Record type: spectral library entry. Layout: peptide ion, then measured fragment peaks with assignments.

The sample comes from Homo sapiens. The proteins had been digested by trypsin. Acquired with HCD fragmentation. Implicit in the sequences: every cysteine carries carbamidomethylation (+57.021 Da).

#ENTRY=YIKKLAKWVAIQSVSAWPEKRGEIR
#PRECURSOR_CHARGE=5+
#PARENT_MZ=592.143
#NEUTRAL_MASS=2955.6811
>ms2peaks
129.102[8]
130.065[3]
136.076[7] [Y immonium]
157.133[3]
159.092[18] [W immonium]
159.112[3]
175.119[4] [y(1)]
249.160[12] [a(2)]
258.161[3]
277.154[4] [b(2)]
288.203[16] [y(2)]
355.071[3]
379.735[6] [y(6)^2]
443.573[4] [y(11)^3]
484.270[3] [y(8)-NH3^2]
492.783[36] [y(8)^2]
504.641[3]
510.645[2] [b(13)^3]
565.858[4] [b(9)^2]
585.822[20] [y(9)^2]
601.376[13] [b(10)^2]
621.341[21] [y(10)^2]
643.924[3]
644.426[3]
645.397[3]
656.341[4] [y(11)-NH3^2]
657.918[15] [b(11)^2]
664.857[100] [y(11)^2]
666.351[8]
697.364[2] [internal PEKRGE]
714.391[13] [y(12)^2]
717.465[3] [b(6)]
721.947[5] [b(12)^2]
756.458[9] [b(13)-H2O^2]
757.906[29] [y(13)^2]
765.464[10] [b(13)^2]
813.426[4] [y(14)-NH3^2]
821.937[5] [y(14)^2]
967.525[5] [y(8)-NH3]
1041.509[6]
$$$$
Probability correct: 99%

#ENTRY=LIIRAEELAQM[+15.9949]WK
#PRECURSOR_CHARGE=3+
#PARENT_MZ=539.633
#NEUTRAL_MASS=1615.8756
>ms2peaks
129.102[6] [y(1)-H2O]
130.087[5] [y(1)-NH3]
147.113[7] [y(1)]
159.092[5] [W immonium]
174.066[6]
199.181[87] [a(2)]
227.175[21] [b(2)]
228.134[4]
333.192[10] [y(2)]
348.167[9]
416.229[5] [y(3)-CH4SO]
455.789[4]
470.273[10] [internal IRAE]
479.208[5]
480.227[12] [y(3)]
527.262[6]
529.799[5]
590.277[8] [y(4)-H2O]
591.260[13] [y(4)-NH3]
599.315[19]
608.285[15] [y(4)]
615.326[14] [y(5)-CH4SO]
639.319[5] [y(10)^2]
663.863[39] [y(11)-CH4SO^2]
678.301[7]
679.323[35] [y(5)]
686.854[9] [y(11)-H2O^2]
695.352[17]
695.860[100] [y(11)^2]
697.348[7]
712.399[13]
720.405[7] [y(12)-CH4SO^2]
752.402[17] [y(12)^2]
783.437[5]
792.406[9] [y(6)]
825.483[56] [b(7)]
849.492[5]
896.521[4]
911.489[5]
938.567[14] [b(8)]
$$$$
Probability correct: 99%